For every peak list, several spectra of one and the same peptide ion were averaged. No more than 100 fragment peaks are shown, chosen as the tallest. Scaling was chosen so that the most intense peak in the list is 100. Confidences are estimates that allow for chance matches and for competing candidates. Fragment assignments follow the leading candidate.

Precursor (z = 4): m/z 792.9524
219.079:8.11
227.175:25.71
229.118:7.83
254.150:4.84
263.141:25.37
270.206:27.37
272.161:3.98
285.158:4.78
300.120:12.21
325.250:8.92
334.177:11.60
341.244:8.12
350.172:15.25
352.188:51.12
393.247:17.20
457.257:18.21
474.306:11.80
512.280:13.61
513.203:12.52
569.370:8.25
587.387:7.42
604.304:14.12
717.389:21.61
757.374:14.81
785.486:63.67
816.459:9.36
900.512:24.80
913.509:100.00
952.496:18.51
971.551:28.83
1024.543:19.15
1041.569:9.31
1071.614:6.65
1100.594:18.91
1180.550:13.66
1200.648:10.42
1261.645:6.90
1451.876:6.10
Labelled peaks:
m/z 604.304: y6
m/z 717.389: y7 +I
m/z 816.459: y8 +V
m/z 913.509: y9 +P
m/z 457.257: y9^2
m/z 1041.569: y10 +Q
m/z 227.175: b2 +IL
m/z 569.370: b6
m/z 1451.876: b14
m/z 1024.543: y10-17
m/z 512.280: y10-18^2
m/z 254.150: internal LSA-18
m/z 272.161: internal LSA
Leading candidate: ILLSAAITVNDKLVFITDTVQPVINQGGTK
Reliability: 90%
Chemical formula: C143H242N36O44
Theoretical neutral mass: 3167.7806 Da
From protein: Uncharacterized lipoprotein YbaY (ybaY, P77717)
Protein positions: 116-145
Protein's organism: Escherichia coli
Order not shown by the fragments: L3-A6, I7-V14, F15-V20, N25-K30

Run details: Organism: Escherichia coli. Fragmented using HCD.